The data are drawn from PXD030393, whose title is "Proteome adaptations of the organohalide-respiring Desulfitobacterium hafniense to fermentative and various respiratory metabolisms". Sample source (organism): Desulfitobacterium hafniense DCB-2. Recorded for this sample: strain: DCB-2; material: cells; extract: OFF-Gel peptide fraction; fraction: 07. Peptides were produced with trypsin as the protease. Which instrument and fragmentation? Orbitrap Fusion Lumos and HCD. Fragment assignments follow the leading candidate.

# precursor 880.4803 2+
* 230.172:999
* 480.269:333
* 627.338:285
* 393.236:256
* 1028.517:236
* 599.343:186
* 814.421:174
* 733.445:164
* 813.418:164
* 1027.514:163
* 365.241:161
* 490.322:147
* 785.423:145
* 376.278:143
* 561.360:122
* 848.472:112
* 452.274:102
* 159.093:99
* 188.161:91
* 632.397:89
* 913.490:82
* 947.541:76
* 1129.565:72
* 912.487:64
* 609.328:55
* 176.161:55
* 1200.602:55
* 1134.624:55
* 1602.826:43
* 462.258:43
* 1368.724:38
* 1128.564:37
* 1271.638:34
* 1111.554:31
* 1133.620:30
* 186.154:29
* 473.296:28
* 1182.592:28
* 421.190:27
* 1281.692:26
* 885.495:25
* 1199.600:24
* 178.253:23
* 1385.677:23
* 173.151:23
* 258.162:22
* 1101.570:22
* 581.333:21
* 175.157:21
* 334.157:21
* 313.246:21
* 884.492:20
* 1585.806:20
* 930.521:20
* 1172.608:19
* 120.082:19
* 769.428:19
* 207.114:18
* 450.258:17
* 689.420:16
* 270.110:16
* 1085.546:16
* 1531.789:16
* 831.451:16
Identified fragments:
- imm. F, 120.082
- imm. W, 159.093
- whole tag, 230.172
- int(FW), 334.157
- a1, 365.241
- y1, 376.278
- b1, 393.236
- int(SFW), 421.190
- a2, 452.274
- b2-H2O, 462.258
- y2-NH3, 473.296
- b2, 480.269
- y2, 490.322
- y3, 561.360
- a3, 599.343
- b3-H2O, 609.328
- b3, 627.338
- y4, 632.397
- y5, 733.445
- a4, 785.423
- b4, 813.418
- y6-NH3, 831.451
- y6, 848.472
- a5, 884.492
- b5, 912.487
- y7-NH3, 930.521
- y7, 947.541
- b6, 1027.514
- b7, 1128.564
- y8, 1133.620
- b8, 1199.600
First choice: [TMT6plex]-YSFWVDTAANK[TMT6plex] (prob. 0.99)
Molecular formula: C77[13C]8H124N16[15N]2O22 | Calculated mass: 1758.9347 Da | Mass error: +6.5 ppm | Share of listed intensity explained: 75% | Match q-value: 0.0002 | Protein match: Large ribosomal subunit protein uL23 (rplW, B8G1W8) | Location: 26-36 | Taxon: Desulfitobacterium hafniense | Neutral mass: 1758.946 Da | Residues whose order the peaks leave open: none